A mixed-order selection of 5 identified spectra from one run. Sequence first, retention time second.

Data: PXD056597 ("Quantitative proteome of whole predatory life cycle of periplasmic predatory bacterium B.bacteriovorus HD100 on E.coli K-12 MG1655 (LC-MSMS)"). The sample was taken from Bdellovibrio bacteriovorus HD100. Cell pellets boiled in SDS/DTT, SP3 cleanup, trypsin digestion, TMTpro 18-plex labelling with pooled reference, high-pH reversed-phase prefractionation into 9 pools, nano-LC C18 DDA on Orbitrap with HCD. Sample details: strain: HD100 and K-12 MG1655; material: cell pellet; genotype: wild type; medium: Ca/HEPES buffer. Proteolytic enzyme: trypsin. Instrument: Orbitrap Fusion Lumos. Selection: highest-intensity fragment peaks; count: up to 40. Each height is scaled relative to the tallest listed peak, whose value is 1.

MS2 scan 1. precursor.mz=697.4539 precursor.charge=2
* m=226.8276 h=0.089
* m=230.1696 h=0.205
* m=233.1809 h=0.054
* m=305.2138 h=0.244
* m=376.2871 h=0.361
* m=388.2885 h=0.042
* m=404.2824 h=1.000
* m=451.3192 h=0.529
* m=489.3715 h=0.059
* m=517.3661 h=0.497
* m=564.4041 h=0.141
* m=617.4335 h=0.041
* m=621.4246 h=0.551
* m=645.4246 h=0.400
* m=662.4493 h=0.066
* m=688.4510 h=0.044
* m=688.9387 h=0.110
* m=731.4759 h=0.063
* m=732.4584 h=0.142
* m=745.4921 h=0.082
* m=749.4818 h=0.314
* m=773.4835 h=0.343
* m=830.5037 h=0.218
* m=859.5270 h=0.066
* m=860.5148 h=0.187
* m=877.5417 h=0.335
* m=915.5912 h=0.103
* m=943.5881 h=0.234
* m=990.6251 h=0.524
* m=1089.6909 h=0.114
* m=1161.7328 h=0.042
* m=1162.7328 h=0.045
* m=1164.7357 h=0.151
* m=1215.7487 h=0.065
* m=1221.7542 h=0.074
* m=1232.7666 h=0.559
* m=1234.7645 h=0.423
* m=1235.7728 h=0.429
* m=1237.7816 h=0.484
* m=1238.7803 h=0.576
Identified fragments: 451.3192 -> y1; 564.4041 -> y2; 621.4246 -> y3; 749.4818 -> y4; 877.5417 -> y5; 990.6251 -> y6; 404.2824 -> b1; 517.3661 -> b2; 645.4246 -> b3; 773.4835 -> b4; 830.5037 -> b5; 943.5881 -> b6; 731.4759 -> y4-H2O; 732.4584 -> y4-NH3; 860.5148 -> y5-NH3; 376.2871 -> a1; 489.3715 -> a2; 617.4335 -> a3; 745.4921 -> a4; 915.5912 -> a6; 688.4510 -> precursor-H2O^2; 688.9387 -> precursor-NH3^2; 305.2138 -> tag ion
ID: (+304.21)-VIQQGLK(+304.21)
Estimated confidence: confident, 99%
Eluted at 56.9 min

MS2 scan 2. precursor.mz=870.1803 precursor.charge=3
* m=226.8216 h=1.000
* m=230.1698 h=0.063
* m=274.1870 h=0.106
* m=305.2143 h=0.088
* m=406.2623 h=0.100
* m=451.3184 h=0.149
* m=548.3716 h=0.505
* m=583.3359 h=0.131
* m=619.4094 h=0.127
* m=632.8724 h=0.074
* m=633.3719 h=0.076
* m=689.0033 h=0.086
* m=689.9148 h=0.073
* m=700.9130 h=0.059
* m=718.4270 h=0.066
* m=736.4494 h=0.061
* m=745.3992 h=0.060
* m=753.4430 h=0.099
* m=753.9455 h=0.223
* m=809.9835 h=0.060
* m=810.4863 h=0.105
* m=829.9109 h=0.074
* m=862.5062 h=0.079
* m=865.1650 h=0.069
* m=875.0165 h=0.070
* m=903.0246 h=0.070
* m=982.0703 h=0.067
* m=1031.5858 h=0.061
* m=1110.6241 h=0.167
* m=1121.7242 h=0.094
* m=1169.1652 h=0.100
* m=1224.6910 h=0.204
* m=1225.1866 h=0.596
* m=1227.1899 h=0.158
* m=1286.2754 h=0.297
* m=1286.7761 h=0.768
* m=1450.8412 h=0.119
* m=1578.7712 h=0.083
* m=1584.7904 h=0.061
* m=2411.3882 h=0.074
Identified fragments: 451.3184 -> y1; 548.3716 -> y2; 619.4094 -> y3; 862.5062 -> y5; 406.2623 -> b1; 583.3359 -> b5^2; 632.8724 -> b6^2; 753.4430 -> b9^2; 809.9835 -> b10^2; 305.2143 -> tag ion; 633.3719 -> b6^2 iso1; 810.4863 -> b10^2 iso1
ID: (+304.21)-TPDK(+304.21)DVIGAIQGWAPK(+304.21)
Estimated confidence: confident, 99%
Eluted at 80.4 min

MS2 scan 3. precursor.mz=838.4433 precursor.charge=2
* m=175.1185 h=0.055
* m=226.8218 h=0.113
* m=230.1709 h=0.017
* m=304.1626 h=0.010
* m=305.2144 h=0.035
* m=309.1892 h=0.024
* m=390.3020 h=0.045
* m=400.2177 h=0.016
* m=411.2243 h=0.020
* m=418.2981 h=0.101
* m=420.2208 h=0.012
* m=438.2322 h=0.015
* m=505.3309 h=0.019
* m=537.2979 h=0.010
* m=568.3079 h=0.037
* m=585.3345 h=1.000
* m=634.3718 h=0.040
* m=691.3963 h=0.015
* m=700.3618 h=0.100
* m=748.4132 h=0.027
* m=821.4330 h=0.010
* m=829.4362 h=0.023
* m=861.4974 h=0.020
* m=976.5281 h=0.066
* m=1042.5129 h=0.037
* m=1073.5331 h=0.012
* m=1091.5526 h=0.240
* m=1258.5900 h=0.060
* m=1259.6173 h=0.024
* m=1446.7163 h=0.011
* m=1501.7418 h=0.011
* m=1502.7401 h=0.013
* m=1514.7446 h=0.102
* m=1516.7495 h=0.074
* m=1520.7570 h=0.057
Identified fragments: 175.1185 -> y1; 304.1626 -> y2; 585.3345 -> y5; 700.3618 -> y6; 1042.5129 -> y10; 1258.5900 -> y12; 418.2981 -> b1; 505.3309 -> b2; 634.3718 -> b3; 691.3963 -> b4; 748.4132 -> b5; 861.4974 -> b6; 976.5281 -> b7; 1091.5526 -> b8; 400.2177 -> y3-NH3; 568.3079 -> y5-NH3; 1073.5331 -> b8-H2O; 390.3020 -> a1; 829.4362 -> precursor-H2O^2; 411.2243 -> internal PALE; 305.2144 -> tag ion
ID: (+304.21)-ISEGGIDDPALER
Estimated confidence: confident, 99%
Eluted at 58.8 min

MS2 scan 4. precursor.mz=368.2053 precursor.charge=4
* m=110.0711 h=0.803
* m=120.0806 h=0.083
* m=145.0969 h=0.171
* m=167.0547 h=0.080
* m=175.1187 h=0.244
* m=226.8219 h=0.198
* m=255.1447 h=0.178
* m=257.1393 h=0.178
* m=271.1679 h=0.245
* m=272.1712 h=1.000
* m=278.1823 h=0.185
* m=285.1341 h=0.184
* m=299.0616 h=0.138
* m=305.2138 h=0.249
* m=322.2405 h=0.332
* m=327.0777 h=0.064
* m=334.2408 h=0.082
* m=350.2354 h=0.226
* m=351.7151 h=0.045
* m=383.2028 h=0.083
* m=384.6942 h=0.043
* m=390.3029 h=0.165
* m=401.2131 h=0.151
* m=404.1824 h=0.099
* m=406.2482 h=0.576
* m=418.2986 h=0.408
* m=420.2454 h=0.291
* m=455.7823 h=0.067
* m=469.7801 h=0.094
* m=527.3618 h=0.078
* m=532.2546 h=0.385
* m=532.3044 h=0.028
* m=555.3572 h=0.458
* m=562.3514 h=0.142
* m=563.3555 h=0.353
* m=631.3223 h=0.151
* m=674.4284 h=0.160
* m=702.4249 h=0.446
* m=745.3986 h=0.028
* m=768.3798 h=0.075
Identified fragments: 175.1187 -> y1; 272.1712 -> y2; 401.2131 -> y3; 532.2546 -> y4; 631.3223 -> y5; 768.3798 -> y6; 384.6942 -> y6^2; 418.2986 -> b1; 555.3572 -> b2; 278.1823 -> b2^2; 702.4249 -> b3; 351.7151 -> b3^2; 420.2454 -> b4^2; 469.7801 -> b5^2; 255.1447 -> y2-NH3; 383.2028 -> y3-H2O; 390.3029 -> a1; 527.3618 -> a2; 674.4284 -> a3; 257.1393 -> internal HF-CO; 285.1341 -> internal HF; 110.0711 -> immonium H; 120.0806 -> immonium F; 305.2138 -> tag ion
ID: (+304.21)-IHFHVMEPR
Estimated confidence: confident, 99%
Eluted at 53.2 min

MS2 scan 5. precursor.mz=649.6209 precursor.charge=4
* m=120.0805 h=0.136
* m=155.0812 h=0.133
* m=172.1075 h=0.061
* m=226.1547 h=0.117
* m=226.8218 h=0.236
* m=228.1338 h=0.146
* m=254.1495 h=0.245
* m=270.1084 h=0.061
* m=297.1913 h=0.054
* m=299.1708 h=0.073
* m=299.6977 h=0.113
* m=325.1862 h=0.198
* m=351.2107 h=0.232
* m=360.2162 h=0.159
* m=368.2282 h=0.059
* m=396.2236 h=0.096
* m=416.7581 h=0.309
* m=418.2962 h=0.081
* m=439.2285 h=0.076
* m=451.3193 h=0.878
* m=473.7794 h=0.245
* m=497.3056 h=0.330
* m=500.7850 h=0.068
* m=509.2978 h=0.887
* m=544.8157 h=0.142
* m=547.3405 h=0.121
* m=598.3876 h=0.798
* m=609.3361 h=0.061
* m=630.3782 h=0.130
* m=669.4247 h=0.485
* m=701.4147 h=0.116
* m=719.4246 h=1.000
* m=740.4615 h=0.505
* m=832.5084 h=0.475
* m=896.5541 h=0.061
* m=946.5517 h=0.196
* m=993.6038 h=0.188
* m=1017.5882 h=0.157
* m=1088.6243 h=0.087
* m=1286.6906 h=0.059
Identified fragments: 451.3193 -> y1; 598.3876 -> y2; 299.6977 -> y2^2; 669.4247 -> y3; 740.4615 -> y4; 896.5541 -> y6; 993.6038 -> y7; 497.3056 -> y7^2; 418.2962 -> b1; 547.3405 -> b2; 719.4246 -> b4; 832.5084 -> b5; 946.5517 -> b6; 1017.5882 -> b7; 1088.6243 -> b8; 630.3782 -> b3-H2O; 701.4147 -> b4-H2O; 1286.6906 -> b10-H2O; 155.0812 -> internal PG; 228.1338 -> internal LN; 254.1495 -> internal PGV; 299.1708 -> internal ALN; 325.1862 -> internal APGV; 396.2236 -> internal PGVAA; 120.0805 -> immonium F
ID: (+304.21)-LETALNAAESLGGAPGVAAFK(+304.21)
Estimated confidence: confident, 99%
Eluted at 88.7 min